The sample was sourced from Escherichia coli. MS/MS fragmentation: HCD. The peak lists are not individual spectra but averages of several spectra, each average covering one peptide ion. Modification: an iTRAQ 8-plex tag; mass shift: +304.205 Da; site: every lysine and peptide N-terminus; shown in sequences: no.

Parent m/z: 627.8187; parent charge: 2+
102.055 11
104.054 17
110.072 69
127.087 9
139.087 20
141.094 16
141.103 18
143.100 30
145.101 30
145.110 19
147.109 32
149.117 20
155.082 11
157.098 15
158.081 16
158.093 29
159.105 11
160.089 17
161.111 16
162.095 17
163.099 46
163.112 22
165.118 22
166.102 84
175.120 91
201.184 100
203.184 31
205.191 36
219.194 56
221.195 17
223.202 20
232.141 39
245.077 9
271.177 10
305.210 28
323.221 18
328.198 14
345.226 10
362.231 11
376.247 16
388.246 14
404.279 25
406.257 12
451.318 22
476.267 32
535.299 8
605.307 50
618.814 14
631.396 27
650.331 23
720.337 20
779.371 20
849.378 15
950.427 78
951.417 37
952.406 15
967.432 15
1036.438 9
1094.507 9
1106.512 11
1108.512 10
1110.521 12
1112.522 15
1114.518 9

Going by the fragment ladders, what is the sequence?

A neutral mass of 1253.623 Da follows from the precursor at m/z 627.8187 with charge 2+.

y series, C-terminal end first, starting from the mass of water plus a proton (19.018):
y1 175.120: +156.102 = R
y3 345.226: +170.106 = a gap that could be A + V, or G + L/I
y4 476.267: +131.041 = M
y5 605.307: +129.040 = E
y6 720.337: +115.030 = D
y7 849.378: +129.041 = E
From the final y ion to the whole peptide (MH+): 405.25 = T with the terminal +304.21

b ladder (N-terminus first), start = proton (1.007):
b1 406.257: +405.250 = T with the terminal +304.21
b2 535.299: +129.042 = E
b3 650.331: +115.032 = D
b4 779.371: +129.040 = E
b6 967.432: +188.061 = a gap that could be G + M, or S + T
From the last b ion to the whole peptide (MH+ - H2O): 269.19 = a gap that could be L/I + R

The complement of y 345.226 lies 57.02 from b 967.432: G
The complement of y 175.120 lies 113.09 from b 967.432: L/I

Record: peptide TEDEMGLR, matched; mass 1253.623 Da, calculated. The ladders do not distinguish L from I.

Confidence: almost certain, 99%
Interpreted peaks: y1 175.120, y3 345.226, y4 476.267, y5 605.307, y6 720.337, y7 849.378, b1 406.257, b2 535.299, b3 650.331, b4 779.371, b6 967.432, y1-NH3 158.093, y2-NH3 271.177, y3-NH3 328.198, p-H2O^2 618.814, immonium E 102.055, immonium M 104.054, tag ion 305.210